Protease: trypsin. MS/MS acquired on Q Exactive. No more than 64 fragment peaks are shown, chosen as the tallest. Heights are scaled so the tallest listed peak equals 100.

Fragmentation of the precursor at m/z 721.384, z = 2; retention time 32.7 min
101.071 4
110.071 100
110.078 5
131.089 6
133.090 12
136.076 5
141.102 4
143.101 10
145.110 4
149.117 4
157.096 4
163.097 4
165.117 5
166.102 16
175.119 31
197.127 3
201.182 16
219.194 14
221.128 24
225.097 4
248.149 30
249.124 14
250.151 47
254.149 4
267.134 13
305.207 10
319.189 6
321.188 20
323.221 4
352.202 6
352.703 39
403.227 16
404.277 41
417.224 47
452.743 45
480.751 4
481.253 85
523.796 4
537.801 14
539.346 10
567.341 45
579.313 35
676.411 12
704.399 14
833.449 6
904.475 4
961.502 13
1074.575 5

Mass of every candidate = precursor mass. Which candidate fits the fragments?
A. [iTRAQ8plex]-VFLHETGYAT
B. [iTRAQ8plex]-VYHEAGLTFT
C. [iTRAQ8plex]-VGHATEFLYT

Candidate B. Matched b and y ions: 1 for A, 11 for B and 1 for C.

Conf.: confident, 99%
Ion assignments:
267.134	y2 +FT
404.277	b1 +[iTRAQ8plex]-V
567.341	b2 +Y
704.399	b3 +H
833.449	b4 +E
904.475	b5 +A
452.743	b5 2+
961.502	b6 +G
481.253	b6 2+
1074.575	b7 +L
537.801	b7 2+
249.124	y2-H2O
579.313	b8-H2O 2+
539.346	a2
676.411	a3
110.071	immonium H
136.076	immonium Y